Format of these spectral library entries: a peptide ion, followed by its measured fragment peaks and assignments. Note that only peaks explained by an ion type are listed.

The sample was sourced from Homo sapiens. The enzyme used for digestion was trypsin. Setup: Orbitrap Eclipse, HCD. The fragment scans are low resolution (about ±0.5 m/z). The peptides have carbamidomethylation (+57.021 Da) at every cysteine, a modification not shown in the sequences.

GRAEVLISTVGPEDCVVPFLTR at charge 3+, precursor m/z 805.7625
591.14;159 b12^2 / 633.32;999 y5 / 667.26;498 y11^2 / 695.61;869 y12^2 /
732.52;762 y6 / 733.54;407 y6 iso1 / 744.98;614 y13^2 / 831.39;303 y7 /
927.56;264 b9 / 931.42;151 b18-H2O^2 / 991.52;477 y8 / 998.55;237 a10 /
1026.45;317 b10 / 1332.55;329 y11 / 1389.60;149 y12
Conf.: very strong

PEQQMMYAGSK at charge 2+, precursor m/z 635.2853
129.05;515 y1-H2O / 135.99;340 immonium Y / 147.11;352 y1 / 199.14;771 a2 /
227.12;999 b2 / 355.16;364 b3 / 362.27;416 y4 / 455.27;204 a4 /
483.14;220 b4 / 525.21;620 y5 / 526.30;222 y5 iso1 / 656.32;489 y6 /
787.38;592 y7 / 788.47;199 y7 iso1 / 898.42;217 y8-NH3 / 915.49;472 y8 /
916.40;207 y8 iso1 / 1026.53;287 y9-NH3 / 1043.50;408 y9 / 1044.47;210 y9 iso1
Conf.: very strong